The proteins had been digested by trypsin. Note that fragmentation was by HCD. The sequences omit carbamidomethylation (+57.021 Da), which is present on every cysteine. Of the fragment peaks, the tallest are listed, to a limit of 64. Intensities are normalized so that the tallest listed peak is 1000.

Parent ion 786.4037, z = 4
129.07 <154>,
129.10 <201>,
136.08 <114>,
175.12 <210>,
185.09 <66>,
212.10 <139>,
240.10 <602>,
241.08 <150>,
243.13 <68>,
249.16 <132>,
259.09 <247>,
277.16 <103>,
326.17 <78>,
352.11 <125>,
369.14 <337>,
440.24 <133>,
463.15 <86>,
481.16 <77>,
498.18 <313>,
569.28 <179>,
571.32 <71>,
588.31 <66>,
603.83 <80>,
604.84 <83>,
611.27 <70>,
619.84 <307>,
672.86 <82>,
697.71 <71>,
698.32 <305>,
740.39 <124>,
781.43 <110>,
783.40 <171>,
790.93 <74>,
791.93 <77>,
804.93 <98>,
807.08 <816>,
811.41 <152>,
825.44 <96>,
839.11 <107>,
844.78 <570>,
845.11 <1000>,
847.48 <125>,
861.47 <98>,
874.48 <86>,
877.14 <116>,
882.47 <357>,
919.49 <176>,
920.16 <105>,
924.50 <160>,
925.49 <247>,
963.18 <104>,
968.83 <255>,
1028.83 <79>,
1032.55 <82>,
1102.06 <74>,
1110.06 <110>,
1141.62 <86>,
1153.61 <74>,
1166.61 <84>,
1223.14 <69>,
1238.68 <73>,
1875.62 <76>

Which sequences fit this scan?
#1 (-17.03)-QQEELLAEENQRLREQLQLLEEQHR (near certain, 99%)

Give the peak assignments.
y1 175.12, y3 440.24, y4 569.28, y5 698.32, y6 811.41, y7 924.50, y17+++ 740.39, y18+++ 783.40, y19+++ 807.08, y20+++ 844.78, y21+++ 882.47, y22+++ 925.49, b2 240.10, b3 369.14, b4 498.18, b5 611.27, b18++ 1110.06, b19++ 1166.61, b20++ 1223.14, b3-NH3 352.11, b4-NH3 481.16, a2 212.10, internal EE-H2O 241.08, internal EL 243.13, internal EE 259.09, y20+++ 13C 845.11

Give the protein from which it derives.
Plectin (PLEC, Q15149), residues 2719 to 2743.